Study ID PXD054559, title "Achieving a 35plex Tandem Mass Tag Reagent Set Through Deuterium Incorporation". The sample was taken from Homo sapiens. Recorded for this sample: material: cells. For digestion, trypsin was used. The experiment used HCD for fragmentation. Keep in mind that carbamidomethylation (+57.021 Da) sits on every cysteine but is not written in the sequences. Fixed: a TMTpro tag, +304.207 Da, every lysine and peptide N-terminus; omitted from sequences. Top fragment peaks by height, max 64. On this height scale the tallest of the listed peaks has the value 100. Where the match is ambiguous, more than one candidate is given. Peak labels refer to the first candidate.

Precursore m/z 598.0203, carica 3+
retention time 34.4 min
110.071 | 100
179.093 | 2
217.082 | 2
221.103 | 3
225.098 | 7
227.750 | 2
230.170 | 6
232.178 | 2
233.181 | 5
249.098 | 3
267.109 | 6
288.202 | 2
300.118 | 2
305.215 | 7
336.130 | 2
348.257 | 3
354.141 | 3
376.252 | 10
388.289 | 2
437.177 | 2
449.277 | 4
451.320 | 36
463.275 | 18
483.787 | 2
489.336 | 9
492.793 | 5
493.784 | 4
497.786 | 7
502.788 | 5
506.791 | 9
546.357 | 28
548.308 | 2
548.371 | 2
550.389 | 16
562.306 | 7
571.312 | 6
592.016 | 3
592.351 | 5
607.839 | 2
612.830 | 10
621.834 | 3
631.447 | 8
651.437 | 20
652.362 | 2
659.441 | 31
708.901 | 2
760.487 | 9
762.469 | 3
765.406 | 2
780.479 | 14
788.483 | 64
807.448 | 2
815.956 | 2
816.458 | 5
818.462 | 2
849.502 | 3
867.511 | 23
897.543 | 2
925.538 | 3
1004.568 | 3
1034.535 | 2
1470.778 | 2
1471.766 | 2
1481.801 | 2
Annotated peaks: imm H 110.071; internal SE 217.082; internal HS 225.098; internal EH-H2O 249.098; internal EH 267.109; whole tag 305.215; internal EHS-H2O 336.130; a1 348.257; internal EHS 354.141; b1 376.252; y1 451.320; b6²⁺ 463.275; b2 489.336; y6-H2O²⁺ 493.784; b7-H2O²⁺ 497.786; y6²⁺ 502.788; b7²⁺ 506.791; b3 546.357; y2 550.389; b8-H2O²⁺ 562.306; b8²⁺ 571.312; precursor-H2O³⁺ 592.016; precursor-NH3³⁺ 592.351; b9-H2O²⁺ 612.830; b9²⁺ 621.834; a4 631.447; y3 651.437; y9²⁺ 652.362; b4 659.441; y10²⁺ 708.901; a5 760.487; y4-H2O 762.469; y4 780.479; b5 788.483; y5-H2O 849.502; y5 867.511; a6 897.543; b6 925.538; y6 1004.568
Leading candidate: ALGLEHSETVK
Certainty: confident
Runners-up: none close
Chemical formula: C67[13C]14H136N16[15N]4O24; Precursor mass error: +0.2 ppm; Matched intensity: 88%; Backbone bonds with an ion: 10 of 10; Protein match: Thioredoxin domain-containing protein 5 (TXNDC5, Q8NBS9); Location: 231-241